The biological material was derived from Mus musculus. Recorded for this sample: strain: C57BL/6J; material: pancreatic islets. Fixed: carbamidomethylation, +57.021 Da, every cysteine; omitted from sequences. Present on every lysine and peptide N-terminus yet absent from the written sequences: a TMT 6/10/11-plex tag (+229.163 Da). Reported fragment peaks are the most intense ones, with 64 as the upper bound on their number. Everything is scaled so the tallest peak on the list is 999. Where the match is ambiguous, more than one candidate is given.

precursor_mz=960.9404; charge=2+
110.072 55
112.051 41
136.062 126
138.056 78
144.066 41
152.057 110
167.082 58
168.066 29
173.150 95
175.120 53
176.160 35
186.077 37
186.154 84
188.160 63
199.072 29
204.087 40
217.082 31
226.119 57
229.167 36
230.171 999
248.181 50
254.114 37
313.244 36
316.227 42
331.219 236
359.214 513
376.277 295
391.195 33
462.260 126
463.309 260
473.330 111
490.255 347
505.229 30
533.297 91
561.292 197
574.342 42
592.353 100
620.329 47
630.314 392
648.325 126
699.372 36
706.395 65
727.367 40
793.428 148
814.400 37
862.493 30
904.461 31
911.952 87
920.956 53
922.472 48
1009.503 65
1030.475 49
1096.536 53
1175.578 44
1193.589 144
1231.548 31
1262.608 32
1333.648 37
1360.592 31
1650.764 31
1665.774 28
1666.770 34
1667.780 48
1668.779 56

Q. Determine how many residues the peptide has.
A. Length: 13 residues.

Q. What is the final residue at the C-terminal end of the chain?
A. K (lysine).

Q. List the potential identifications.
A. EMAS(ph)PSSESNESK, probability 95%

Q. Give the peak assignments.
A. 199.07 = int SE-H2O; 217.08 = int SE; 230.17 = intact tag; 331.22 = a1; 359.21 = b1; 376.28 = y1; 462.26 = a2; 463.31 = y2; 490.26 = b2; 533.30 = a3; 561.29 = b3; 574.34 = y3-H2O; 592.35 = y3; 630.31 = b4-H3PO4; 706.40 = y4; 727.37 = b5-H3PO4; 793.43 = y5; 814.40 = b6-H3PO4; 904.46 = y6-H2O; 911.95 = p-H3PO4 2+; 922.47 = y6; 1009.50 = y7; 1030.48 = b8-H3PO4; 1096.54 = y8; 1175.58 = y9-H2O; 1193.59 = y9; 1231.55 = b10-H3PO4; 1262.61 = y10-H3PO4; 1333.65 = y11-H3PO4; 1360.59 = y10

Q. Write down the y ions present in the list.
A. y1, y2, y3, y4, y5, y6, y7, y8, y9 and y10.

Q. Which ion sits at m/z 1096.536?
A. m/z 1096.536 = y8; the last 8 residues (SSESNESK), charge 1+.

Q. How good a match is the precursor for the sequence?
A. With a calculated m/z of 960.9367, the error comes to +3.8 ppm.

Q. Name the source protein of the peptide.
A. SEC23-interacting protein (Sec23ip, Q6NZC7), residues 732 to 744.